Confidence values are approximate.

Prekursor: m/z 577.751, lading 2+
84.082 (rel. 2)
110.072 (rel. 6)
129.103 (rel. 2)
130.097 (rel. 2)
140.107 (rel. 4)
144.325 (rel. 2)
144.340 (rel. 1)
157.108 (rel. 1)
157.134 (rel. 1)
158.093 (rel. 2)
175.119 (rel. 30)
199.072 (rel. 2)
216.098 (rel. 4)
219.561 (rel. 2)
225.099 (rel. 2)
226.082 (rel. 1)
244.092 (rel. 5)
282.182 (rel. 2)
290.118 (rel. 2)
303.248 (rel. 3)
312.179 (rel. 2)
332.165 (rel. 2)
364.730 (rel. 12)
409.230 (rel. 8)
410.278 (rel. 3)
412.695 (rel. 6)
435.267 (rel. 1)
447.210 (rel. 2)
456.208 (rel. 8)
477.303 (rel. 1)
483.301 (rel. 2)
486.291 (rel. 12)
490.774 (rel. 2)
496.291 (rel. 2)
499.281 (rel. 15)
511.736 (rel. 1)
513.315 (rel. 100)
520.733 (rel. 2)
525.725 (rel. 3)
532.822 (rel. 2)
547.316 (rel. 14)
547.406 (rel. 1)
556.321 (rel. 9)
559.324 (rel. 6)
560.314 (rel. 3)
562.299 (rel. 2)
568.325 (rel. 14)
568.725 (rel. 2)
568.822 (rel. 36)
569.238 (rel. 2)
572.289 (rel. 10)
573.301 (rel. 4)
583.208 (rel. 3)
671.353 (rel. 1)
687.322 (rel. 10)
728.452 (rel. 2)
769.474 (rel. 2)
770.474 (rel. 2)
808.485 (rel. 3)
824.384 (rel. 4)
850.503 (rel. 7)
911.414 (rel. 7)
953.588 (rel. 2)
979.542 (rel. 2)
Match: NESHDYPHR 0.99
Elemental formula: C48H67N17O17 | Monoisotopic mass: 1153.4901 Da | Matched intensity: 28% | From protein: Tyrosine-protein phosphatase non-receptor type 2 (PTPN2, P17706) | Protein positions: 27-35 | Protein's organism: Homo sapiens | Neutral mass: 1153.487 Da
Assigned peaks:
  110.07 immonium H
  157.11 y1-H2O
  158.09 y1-NH3
  175.12 y1
  216.10 a2
  226.08 b2-H2O
  244.09 b2
  312.18 y2
  409.23 y3
  412.70 y6++
  447.21 y7-H2O++
  456.21 y7++
  511.74 y8-H2O++
  520.73 y8++
  569.24 prec-NH3++
  572.29 y4
  583.21 b5
  687.32 y5
  824.38 y6
  911.41 y7

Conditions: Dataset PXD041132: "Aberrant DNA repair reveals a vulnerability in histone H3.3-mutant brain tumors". The sample was taken from Homo sapiens. Digestion: trypsin. MS instrument: Q Exactive HF | fragmentation: HCD.